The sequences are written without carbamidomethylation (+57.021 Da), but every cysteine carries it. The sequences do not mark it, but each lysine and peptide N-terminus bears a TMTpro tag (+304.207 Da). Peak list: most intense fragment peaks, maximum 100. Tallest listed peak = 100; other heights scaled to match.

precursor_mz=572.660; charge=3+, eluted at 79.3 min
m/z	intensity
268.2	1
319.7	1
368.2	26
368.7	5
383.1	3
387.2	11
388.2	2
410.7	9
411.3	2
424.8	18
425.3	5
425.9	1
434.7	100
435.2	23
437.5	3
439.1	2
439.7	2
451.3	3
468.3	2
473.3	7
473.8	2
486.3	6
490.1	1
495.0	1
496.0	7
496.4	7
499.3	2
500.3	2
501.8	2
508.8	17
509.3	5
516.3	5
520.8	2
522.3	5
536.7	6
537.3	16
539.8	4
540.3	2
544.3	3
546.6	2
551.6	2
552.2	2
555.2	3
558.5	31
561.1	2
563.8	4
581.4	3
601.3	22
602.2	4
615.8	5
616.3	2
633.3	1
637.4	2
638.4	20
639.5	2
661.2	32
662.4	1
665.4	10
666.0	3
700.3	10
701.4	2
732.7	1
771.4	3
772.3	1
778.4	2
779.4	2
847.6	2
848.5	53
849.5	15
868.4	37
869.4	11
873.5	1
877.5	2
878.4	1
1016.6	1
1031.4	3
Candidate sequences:
1. YIGPLPAVDVPDR (99%)
Elemental formula: C73[13C]7H127N17[15N]2O22
Bonds covered: 9 of 12
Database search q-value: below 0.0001
From protein: GCN5-related N-acetyltransferase (KY5_7327, A0A291QLM1)
Neutral mass: 1714.958 Da
Peak identities: 368.2 = b4++ | 387.2 = y3 | 388.2 = y3 13C | 424.8 = b5++ | 434.7 = y8++ | 473.3 = b6++ | 486.3 = y4 | 508.8 = b7++ | 539.8 = y10++ | 558.5 = b8++ | 581.4 = b2 | 601.3 = y5 | 602.2 = y5 13C | 638.4 = b3 | 639.5 = b3 13C | 665.4 = b10++ | 700.3 = y6 | 701.4 = y6 13C | 771.4 = y7 | 772.3 = y7 13C | 848.5 = b5 | 849.5 = b5 13C | 868.4 = y8 | 869.4 = y8 13C | 1016.6 = b7

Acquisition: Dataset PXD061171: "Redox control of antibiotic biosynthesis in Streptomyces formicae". The biological material was derived from Streptomyces formicae. Proteins were digested with trypsin. Run on Orbitrap Eclipse, fragmented with CID. Fragment tolerance: 0.5 m/z.